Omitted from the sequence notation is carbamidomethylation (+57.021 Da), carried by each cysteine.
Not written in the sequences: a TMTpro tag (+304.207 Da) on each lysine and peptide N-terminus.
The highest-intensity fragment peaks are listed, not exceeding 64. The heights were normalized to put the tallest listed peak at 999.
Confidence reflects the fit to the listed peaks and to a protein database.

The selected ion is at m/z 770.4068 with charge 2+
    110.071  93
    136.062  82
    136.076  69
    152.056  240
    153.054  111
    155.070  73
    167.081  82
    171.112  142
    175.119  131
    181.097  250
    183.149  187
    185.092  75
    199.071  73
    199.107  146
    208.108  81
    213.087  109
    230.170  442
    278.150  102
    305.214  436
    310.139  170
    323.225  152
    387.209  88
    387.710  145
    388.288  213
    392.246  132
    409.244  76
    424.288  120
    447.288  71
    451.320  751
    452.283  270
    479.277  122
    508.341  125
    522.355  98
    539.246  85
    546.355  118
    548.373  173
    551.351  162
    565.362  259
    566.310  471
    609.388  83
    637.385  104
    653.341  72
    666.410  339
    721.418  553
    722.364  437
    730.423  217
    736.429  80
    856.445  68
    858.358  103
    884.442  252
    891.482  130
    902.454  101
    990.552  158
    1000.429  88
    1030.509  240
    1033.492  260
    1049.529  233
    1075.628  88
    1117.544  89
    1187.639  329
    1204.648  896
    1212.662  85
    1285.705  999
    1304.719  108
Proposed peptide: FVGQS(+79.97)EGK
Certainty: secure
Could also be: none found
PTMs: phosphorylation on S5
Molecular formula: C53[13C]14H109N12[15N]4O22P
Monoisotopic mass: 1538.7991 Da
Precursor error: -0.0 ppm
Share of listed intensity explained: 23%
Bond coverage: 6 of 7
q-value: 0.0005
Taxon: Mus musculus
Precursor neutral mass: 1538.799 Da
Order taken from the database: G3-Q4
Interpreted peaks: 451.320: y1 | 721.418: precursor-H3PO4^2 | 305.214: intact tag | 452.283: b1 | 551.351: b2 | 990.552: y7-H3PO4 | 891.482: y6-H3PO4 | 508.341: y2 | 424.288: a1 | 637.385: y3 | 736.429: b4

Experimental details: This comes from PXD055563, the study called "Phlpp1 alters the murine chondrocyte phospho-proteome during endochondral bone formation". Sample: Mus musculus. The sample: material: chondrocytes; extract: phosphopeptide enriched (Fe-NTA); fraction: 02. Protease: trypsin. Analysis was carried out on Orbitrap Fusion Lumos.